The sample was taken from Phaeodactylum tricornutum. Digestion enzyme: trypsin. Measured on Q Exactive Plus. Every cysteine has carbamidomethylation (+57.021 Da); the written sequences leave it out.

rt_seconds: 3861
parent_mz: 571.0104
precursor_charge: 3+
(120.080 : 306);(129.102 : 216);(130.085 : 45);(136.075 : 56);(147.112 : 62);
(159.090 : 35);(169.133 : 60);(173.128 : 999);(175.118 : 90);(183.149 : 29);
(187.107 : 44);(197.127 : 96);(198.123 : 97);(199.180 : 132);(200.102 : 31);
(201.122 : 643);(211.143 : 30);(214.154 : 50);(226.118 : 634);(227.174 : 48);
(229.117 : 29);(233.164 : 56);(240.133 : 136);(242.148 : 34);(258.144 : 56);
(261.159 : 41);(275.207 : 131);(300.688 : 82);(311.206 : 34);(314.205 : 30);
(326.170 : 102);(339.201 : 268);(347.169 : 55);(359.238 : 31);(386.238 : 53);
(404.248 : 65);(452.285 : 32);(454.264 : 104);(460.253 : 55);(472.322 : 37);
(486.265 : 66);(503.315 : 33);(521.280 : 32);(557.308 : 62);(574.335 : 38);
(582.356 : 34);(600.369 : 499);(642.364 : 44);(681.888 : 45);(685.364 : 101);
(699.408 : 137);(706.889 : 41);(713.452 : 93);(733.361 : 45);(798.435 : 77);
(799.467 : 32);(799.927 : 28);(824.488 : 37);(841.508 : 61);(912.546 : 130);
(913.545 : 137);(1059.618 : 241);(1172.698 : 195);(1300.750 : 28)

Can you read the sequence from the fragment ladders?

The neutral mass calculated from the precursor m/z 571.0104 and charge 3+ is 1710.009 Da.

y ladder, starting at 19.018 for water plus a proton, read from the C-terminus:
y1 147.112: +128.094 = K
y2 275.207: +128.095 = K
y3 404.248: +129.041 = E
y4 503.315: +99.067 = V
y5 600.369: +97.054 = P
y6 713.452: +113.083 = L/I
y7 841.508: +128.056 = Q
y8 912.546: +71.038 = A
y9 1059.618: +147.072 = F
y10 1172.698: +113.080 = L/I
y11 1300.750: +128.052 = Q
Step from the last y ion to MH+: 410.27 = an unassigned stretch

The b series is read from the N-terminus and starts from a proton (1.007):
b2 201.122: +200.115 = a mass that would fit L/I + S, or T + V
b3 314.205: +113.083 = L/I
b 799.467: +485.262 = an unassigned stretch

b 314.205 plus y 1300.750 differs from the neutral mass plus two protons by 97.07 = P

The steps fix (200.115 Da)LPQLFAQLPVEKK, where a mass stands for residues that they leave open. Leu and Ile weigh the same, so both are written L.

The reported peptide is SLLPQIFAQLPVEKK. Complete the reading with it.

SL weighs 200.116, for the gap of 200.115.
Peptide mass: 1710.008 Da (calculated).

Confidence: 0.99
Peak labels:
120.080  immonium F
129.102  y1-H2O
130.085  y1-NH3
147.112  y1
169.133  internal PV-CO
173.128  a2
183.149  internal LP-CO
197.127  internal PV
198.123  internal PQ-CO
199.180  internal LL-CO
200.102  internal AQ
201.122  b2
211.143  internal LP
214.154  internal QI-CO
226.118  internal PQ
227.174  internal LL
229.117  internal VE
233.164  internal IF-CO
240.133  internal EK-H2O
242.148  internal QI
258.144  internal EK
261.159  internal IF
275.207  y2
300.688  y5^2
314.205  b3
326.170  internal PVE
339.201  internal LPQ
347.169  internal FAQ
386.238  y3-H2O
404.248  y3
452.285  internal LLPQ
454.264  internal PVEK
460.253  internal QIFA
486.265  internal PQIF
503.315  y4
557.308  internal PQIFA
582.356  y5-H2O
600.369  y5
642.364  y11-NH3^2
685.364  internal PQIFAQ
699.408  y12^2
713.452  y6
799.467  b7
824.488  y7-NH3
841.508  y7
912.546  y8
913.545  y8 isotope
1059.618  y9
1172.698  y10
1300.750  y11